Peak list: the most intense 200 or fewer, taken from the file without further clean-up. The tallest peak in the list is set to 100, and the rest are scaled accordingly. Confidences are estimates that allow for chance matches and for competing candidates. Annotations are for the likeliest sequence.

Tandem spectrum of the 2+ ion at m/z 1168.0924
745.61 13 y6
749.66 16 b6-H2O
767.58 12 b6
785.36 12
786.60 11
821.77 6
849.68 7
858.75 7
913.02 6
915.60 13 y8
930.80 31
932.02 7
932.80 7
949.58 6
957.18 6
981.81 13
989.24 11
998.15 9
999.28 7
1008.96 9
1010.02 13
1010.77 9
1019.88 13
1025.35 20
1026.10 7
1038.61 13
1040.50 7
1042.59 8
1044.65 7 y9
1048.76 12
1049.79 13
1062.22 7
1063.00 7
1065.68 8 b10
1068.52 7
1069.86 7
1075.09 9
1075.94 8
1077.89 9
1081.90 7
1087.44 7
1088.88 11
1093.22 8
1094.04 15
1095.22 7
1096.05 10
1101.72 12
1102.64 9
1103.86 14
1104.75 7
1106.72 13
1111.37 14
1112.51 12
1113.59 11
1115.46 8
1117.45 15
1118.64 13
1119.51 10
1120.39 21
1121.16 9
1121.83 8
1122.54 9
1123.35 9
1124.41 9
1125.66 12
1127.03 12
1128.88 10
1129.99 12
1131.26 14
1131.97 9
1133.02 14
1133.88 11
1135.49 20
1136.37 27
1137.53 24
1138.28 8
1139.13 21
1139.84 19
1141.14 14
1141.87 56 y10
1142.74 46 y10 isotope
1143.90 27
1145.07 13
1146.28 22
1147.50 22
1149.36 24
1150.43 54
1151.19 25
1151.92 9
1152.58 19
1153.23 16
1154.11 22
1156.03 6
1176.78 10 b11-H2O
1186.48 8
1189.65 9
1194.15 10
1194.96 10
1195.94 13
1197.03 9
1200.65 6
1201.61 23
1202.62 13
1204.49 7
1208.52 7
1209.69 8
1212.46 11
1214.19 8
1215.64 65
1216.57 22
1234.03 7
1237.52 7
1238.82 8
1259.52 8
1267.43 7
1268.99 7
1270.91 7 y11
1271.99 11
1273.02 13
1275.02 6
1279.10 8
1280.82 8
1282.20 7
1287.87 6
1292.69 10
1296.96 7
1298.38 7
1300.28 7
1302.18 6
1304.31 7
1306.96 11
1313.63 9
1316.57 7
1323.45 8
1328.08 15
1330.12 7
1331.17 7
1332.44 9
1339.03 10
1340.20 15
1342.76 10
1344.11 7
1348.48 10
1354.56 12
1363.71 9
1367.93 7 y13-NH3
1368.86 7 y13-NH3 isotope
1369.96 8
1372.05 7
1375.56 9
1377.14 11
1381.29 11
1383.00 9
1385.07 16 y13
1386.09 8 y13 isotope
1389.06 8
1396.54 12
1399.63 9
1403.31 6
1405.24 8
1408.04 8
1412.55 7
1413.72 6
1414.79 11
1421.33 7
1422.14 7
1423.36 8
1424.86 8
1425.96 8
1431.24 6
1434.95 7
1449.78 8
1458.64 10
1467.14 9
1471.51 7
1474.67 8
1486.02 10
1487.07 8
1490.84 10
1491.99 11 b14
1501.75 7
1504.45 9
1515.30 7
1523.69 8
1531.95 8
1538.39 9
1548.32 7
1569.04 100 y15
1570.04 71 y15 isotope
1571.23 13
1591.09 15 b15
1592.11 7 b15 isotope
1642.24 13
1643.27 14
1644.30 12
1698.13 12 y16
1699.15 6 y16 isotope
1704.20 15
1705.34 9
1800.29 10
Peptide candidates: {"LFLYTEPSGGEPEAVIQLDEK": "firm, 99%"}
Mods: none; Calculated monoisotopic mass: 2334.1631 Da; Precursor mass error: +3.1 ppm; Backbone bonds with an ion: 9 of 20; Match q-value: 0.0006; Precursor neutral mass: 2334.170 Da; Residues the ladder does not order: L1-T5, P7-S8, I16-K21

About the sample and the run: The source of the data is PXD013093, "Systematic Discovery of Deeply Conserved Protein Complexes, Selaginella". Source species: Selaginella moellendorffii. Recorded for this sample: run type: fraction series; material: green tissue; extract: native protein extract, size exclusion chromatography; fraction: SEC fraction 20. Proteolytic enzyme: trypsin. The instrument in this experiment was Orbitrap Fusion Lumos. Expect fragment mass errors of up to 0.5 m/z.